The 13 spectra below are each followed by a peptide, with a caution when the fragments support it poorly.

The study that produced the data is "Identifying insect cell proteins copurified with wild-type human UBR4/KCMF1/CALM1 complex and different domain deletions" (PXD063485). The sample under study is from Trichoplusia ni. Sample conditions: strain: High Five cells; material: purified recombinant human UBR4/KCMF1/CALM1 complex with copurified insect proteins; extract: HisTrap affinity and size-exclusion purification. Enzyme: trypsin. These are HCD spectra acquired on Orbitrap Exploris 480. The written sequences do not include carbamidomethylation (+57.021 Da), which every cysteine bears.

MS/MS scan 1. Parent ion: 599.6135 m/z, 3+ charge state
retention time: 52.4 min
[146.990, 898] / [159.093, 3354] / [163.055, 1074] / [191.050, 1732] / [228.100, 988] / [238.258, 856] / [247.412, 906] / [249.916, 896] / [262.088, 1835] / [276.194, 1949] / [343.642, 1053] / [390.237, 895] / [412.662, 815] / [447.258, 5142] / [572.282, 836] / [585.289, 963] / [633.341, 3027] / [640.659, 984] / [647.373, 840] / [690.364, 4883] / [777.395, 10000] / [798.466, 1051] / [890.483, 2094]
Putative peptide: unidentified

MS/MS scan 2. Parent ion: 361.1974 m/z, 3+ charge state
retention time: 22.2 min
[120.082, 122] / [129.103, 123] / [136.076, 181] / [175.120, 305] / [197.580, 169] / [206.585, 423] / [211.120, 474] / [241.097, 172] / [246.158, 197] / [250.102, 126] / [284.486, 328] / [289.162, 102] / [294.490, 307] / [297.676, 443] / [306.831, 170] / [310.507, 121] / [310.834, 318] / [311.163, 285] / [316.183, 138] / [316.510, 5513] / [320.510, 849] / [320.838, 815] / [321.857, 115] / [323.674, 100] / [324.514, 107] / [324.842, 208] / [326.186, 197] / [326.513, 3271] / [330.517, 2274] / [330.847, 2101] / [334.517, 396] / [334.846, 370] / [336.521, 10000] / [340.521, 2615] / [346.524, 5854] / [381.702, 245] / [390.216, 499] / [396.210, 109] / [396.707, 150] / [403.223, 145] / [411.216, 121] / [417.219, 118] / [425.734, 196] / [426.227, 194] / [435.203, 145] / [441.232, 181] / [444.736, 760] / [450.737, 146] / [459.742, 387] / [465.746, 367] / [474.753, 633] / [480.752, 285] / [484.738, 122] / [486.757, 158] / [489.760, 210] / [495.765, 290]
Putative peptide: unassigned

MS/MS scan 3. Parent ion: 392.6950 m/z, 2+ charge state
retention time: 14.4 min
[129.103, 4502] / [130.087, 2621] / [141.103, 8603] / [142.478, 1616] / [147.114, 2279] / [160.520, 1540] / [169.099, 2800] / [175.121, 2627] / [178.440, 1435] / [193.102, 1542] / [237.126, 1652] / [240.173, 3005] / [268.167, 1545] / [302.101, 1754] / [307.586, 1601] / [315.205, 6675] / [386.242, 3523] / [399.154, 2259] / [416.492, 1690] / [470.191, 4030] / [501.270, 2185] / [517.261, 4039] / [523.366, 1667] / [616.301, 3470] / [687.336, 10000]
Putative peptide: unidentified

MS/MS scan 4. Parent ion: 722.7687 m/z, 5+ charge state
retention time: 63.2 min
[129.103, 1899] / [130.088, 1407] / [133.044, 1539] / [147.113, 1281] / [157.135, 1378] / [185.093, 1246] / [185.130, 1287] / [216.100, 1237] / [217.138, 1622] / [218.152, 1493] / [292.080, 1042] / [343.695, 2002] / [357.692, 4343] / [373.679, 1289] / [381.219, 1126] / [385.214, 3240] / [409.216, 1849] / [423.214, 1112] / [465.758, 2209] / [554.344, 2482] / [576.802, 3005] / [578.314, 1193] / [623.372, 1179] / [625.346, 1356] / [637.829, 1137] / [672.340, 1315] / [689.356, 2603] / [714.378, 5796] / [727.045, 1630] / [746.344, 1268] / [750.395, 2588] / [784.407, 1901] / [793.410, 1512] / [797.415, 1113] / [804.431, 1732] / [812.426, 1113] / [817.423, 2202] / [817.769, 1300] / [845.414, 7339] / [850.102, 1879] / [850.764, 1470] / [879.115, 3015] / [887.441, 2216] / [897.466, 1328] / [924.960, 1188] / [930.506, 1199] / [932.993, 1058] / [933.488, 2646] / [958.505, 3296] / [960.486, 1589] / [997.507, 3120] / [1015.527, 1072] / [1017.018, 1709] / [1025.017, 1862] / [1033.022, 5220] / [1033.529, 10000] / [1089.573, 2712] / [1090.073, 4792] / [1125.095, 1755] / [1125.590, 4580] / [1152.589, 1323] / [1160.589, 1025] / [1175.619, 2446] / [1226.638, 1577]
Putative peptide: unidentified

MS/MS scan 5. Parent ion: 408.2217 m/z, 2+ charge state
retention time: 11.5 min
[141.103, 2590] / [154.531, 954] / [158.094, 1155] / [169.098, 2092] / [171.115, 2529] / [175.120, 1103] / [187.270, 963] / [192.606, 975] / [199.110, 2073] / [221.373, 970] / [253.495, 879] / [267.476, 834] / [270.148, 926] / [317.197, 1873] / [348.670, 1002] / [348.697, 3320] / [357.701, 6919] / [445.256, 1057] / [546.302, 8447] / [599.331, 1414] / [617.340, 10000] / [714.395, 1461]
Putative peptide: not identified

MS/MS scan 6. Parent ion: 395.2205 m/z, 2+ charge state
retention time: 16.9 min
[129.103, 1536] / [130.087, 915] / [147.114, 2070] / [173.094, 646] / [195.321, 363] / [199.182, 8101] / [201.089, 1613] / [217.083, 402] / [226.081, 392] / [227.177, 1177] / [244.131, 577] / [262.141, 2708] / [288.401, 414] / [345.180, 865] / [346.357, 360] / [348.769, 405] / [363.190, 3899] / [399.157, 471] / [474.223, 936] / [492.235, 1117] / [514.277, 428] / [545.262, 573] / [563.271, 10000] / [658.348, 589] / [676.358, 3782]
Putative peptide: IIAETDK, 99%
PTMs: none
Bonds covered: 6 of 6
From protein: Rho-associated protein kinase let-502 (LOC113493196, A0A7E5VF05)
Taxon: Trichoplusia ni
Ion assignments: 129.103 -> y1-H2O, 130.087 -> y1-NH3, 147.114 -> y1, 173.094 -> internal AE-CO, 199.182 -> a2, 201.089 -> internal AE, 217.083 -> internal TD, 227.177 -> b2, 244.131 -> y2-H2O, 262.141 -> y2, 345.180 -> y3-H2O, 363.190 -> y3, 474.223 -> y4-H2O, 492.235 -> y4, 545.262 -> y5-H2O, 563.271 -> y5, 658.348 -> y6-H2O, 676.358 -> y6

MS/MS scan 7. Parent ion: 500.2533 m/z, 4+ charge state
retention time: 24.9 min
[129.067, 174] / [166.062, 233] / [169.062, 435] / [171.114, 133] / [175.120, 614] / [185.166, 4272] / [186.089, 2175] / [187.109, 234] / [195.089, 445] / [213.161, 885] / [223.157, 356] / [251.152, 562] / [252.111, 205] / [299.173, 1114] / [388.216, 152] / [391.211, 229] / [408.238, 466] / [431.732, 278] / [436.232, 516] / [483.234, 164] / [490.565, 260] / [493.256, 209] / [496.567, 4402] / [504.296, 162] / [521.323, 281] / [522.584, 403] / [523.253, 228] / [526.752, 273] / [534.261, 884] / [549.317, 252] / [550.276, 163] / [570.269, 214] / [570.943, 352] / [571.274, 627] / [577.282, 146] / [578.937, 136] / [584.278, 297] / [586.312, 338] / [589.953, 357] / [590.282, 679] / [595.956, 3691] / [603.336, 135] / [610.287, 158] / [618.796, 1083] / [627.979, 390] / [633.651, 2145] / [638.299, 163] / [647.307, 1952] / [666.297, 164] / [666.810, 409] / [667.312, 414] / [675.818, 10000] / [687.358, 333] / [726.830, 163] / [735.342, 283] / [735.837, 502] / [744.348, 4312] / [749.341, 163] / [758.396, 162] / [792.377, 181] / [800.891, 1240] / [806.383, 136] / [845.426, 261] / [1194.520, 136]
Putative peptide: no peptide assigned

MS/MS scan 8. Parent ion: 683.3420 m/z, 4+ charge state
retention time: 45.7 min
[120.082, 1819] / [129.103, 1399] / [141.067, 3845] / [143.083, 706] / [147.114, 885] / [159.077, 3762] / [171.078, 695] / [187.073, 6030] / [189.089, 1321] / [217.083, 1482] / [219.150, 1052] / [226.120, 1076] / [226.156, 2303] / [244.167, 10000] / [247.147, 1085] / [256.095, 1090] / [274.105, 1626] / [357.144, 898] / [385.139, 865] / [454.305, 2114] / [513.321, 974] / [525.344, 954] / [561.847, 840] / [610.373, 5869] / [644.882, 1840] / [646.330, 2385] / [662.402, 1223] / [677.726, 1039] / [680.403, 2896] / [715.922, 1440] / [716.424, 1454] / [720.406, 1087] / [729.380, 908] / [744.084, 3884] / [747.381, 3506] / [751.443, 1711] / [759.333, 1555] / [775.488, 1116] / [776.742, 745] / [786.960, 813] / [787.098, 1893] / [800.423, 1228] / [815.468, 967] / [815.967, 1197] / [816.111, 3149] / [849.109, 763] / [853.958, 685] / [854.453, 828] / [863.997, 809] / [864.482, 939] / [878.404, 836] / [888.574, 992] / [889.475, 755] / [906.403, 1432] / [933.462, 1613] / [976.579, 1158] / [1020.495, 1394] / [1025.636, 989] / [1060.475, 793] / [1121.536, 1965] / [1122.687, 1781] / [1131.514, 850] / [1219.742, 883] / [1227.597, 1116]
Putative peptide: unassigned

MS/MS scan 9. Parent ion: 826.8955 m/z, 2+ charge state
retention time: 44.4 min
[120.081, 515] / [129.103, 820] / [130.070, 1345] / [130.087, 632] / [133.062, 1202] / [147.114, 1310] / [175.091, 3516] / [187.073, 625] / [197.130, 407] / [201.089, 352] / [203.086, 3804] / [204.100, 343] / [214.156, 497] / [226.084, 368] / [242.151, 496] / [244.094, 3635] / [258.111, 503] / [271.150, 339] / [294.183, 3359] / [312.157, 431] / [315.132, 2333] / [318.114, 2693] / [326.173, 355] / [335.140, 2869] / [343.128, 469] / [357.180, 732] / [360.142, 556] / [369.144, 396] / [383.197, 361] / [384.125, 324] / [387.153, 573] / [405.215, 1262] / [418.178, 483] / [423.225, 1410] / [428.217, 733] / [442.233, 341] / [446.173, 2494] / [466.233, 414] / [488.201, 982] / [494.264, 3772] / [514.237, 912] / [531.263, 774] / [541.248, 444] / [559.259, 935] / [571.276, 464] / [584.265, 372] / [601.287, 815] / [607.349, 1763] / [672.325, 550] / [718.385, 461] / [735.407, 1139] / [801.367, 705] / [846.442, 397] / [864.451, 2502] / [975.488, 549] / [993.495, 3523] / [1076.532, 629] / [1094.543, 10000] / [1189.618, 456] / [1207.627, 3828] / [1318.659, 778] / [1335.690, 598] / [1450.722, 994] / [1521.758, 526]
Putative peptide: MADQLTEEQIAEFK, 99%
PTMs: none
Bonds covered: 13 of 13
From protein: Calmodulin isoform X2 (LOC113505800, A0A7E5WV73)
Taxon: Trichoplusia ni
Ion assignments: 120.081 -> imm. F, 129.103 -> y1-H2O, 130.087 -> y1-NH3, 147.114 -> y1, 175.091 -> a2, 187.073 -> internal AD, 201.089 -> internal AE, 203.086 -> b2, 214.156 -> internal QL-CO, 242.151 -> internal QL, 244.094 -> internal DQ, 258.111 -> internal EQ, 294.183 -> y2, 315.132 -> internal ADQ, 318.114 -> b3, 357.180 -> internal DQL, 360.142 -> internal TEE, 369.144 -> internal EEQ-H2O, 387.153 -> internal EEQ, 405.215 -> y3-H2O, 418.178 -> a4, 423.225 -> y3, 428.217 -> internal ADQL, 442.233 -> internal EQIA, 446.173 -> b4, 488.201 -> internal TEEQ, 494.264 -> y4, 531.263 -> a5, 541.248 -> b5-H2O, 559.259 -> b5, 607.349 -> y5, 718.385 -> y6-NH3, 735.407 -> y6, 846.442 -> y7-H2O, 864.451 -> y7, 975.488 -> y8-H2O, 993.495 -> y8, 1076.532 -> y9-H2O, 1094.543 -> y9, 1189.618 -> y10-H2O, 1207.627 -> y10, 1318.659 -> y11-NH3, 1335.690 -> y11, 1450.722 -> y12, 1521.758 -> y13

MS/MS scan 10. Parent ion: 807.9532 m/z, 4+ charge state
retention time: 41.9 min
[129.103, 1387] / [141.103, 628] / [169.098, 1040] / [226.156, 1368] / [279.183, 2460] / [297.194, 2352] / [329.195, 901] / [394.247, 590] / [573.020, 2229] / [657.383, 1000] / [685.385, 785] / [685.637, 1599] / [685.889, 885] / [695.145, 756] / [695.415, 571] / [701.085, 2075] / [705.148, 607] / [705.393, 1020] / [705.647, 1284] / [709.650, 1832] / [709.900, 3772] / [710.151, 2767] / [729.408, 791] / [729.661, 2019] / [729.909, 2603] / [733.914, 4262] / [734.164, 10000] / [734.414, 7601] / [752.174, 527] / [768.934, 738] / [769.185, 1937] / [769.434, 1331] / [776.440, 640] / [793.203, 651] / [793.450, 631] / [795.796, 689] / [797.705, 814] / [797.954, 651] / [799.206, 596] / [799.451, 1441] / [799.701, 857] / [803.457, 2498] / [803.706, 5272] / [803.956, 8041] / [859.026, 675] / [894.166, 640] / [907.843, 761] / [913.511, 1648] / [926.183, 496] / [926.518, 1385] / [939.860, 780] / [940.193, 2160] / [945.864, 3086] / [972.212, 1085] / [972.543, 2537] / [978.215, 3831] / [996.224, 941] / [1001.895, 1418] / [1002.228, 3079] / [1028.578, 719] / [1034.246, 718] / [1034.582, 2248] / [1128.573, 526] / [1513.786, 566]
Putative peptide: KPAPPPQEAPDVVADRRPPVILLDSAARPR, 90%
PTMs: none
Bonds covered: 8 of 29
Ion assignments: 226.156 -> b2, 279.183 -> b3-H2O, 297.194 -> b3, 329.195 -> y6²⁺, 394.247 -> b4, 573.020 -> y15³⁺, 657.383 -> y6, 701.085 -> y19³⁺, 733.914 -> y27⁴⁺, 734.164 -> y27⁴⁺ isotope, 734.414 -> y27⁴⁺ 2nd isotope, 803.457 -> precursor-H2O⁴⁺, 803.706 -> precursor-NH3⁴⁺, 803.956 -> precursor-NH3⁴⁺ isotope, 859.026 -> y15²⁺, 913.511 -> y25³⁺, 945.864 -> y26³⁺, 978.215 -> y27³⁺, 1001.895 -> y28³⁺, 1002.228 -> y28³⁺ isotope, 1034.246 -> y29³⁺, 1034.582 -> y29³⁺ isotope, 1128.573 -> b11

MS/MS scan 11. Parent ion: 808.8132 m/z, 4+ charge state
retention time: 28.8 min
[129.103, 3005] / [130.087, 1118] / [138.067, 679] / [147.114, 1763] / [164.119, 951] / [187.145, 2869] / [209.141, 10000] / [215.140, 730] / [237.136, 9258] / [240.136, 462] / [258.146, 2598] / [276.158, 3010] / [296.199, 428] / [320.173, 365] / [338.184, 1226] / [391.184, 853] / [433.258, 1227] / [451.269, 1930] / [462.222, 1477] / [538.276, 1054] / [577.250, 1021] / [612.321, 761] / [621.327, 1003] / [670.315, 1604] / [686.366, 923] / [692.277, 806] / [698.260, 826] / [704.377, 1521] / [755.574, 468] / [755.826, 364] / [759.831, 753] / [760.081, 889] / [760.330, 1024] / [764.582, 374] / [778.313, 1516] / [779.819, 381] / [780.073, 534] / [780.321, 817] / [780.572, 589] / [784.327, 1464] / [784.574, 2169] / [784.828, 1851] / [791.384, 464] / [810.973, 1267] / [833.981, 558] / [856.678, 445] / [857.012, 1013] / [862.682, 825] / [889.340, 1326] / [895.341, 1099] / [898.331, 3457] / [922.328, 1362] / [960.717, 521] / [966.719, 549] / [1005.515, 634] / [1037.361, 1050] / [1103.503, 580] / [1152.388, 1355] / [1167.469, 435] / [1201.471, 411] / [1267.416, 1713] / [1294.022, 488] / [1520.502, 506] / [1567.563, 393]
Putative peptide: unassigned

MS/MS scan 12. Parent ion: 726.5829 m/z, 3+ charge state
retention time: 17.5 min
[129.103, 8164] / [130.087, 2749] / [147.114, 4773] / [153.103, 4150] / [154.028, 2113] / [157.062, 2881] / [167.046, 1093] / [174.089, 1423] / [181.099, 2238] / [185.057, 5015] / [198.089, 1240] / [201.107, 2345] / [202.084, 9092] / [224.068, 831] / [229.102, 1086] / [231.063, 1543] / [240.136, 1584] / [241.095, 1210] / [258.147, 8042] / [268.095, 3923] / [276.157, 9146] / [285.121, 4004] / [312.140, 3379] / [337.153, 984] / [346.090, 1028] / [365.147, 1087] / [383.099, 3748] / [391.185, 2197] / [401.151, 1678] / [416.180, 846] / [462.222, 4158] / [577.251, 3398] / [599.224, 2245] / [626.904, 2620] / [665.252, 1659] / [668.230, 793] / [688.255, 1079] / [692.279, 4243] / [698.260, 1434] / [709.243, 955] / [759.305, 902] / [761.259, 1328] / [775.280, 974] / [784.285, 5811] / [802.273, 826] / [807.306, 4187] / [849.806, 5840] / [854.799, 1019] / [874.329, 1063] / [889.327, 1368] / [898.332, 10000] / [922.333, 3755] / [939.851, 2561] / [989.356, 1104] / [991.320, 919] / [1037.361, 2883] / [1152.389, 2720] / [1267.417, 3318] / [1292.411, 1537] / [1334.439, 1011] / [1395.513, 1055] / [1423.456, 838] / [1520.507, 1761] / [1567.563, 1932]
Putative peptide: no confident match

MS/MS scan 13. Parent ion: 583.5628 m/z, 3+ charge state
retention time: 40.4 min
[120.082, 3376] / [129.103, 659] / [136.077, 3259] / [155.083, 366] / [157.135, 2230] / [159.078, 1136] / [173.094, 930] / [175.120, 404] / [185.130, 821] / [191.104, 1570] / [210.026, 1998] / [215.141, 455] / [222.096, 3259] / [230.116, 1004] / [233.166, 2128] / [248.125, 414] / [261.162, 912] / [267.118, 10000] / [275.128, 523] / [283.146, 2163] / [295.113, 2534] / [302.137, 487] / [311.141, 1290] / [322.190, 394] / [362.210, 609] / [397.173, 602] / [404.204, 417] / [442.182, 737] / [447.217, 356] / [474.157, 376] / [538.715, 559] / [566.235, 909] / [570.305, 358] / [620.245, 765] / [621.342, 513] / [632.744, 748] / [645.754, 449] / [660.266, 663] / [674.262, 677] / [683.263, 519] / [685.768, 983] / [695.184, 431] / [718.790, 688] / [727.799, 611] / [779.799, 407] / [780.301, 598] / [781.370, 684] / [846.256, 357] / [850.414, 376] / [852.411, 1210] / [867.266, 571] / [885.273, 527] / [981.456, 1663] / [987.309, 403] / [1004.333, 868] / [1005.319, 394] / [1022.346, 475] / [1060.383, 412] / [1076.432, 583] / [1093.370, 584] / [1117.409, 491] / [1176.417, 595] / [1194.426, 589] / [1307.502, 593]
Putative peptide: not identified